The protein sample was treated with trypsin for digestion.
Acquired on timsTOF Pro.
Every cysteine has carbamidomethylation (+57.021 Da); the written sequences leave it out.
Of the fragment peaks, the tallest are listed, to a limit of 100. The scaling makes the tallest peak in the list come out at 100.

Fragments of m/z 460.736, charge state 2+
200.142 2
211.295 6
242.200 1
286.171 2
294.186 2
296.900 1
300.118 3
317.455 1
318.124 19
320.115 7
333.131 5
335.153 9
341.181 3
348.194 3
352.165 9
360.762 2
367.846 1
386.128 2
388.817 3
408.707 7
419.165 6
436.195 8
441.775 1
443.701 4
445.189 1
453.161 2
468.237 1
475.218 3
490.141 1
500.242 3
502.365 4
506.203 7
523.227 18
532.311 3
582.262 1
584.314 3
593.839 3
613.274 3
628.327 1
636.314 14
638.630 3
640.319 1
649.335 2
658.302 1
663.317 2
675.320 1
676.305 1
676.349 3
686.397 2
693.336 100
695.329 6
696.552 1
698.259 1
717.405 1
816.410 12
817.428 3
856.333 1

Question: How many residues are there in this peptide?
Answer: The peptide is 8 residues long.

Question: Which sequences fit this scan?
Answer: NIGLSTCR - near certain

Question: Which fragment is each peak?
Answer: 335.153 -> y2, 436.195 -> y3, 523.227 -> y4, 636.314 -> y5, 693.336 -> y6, 318.124 -> y2-NH3, 419.165 -> y3-NH3, 506.203 -> y4-NH3, 675.320 -> y6-H2O, 676.305 -> y6-NH3, 468.237 -> b5-NH3, 200.142 -> a2

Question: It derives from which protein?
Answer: NmrA like redox sensor 1 (NMRAL1, A0AC11CTY1), residues 286 to 293 (shared; other genes: 1).

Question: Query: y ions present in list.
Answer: y2, y3, y4, y5 and y6.

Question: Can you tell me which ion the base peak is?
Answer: Peak m/z 693.336 -> y6: the last 6 residues (GLSTCR), charge 1+.

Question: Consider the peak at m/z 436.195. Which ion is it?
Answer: You are looking at y3 at m/z 436.195, which corresponds to the last 3 residues (TCR), charge 1+.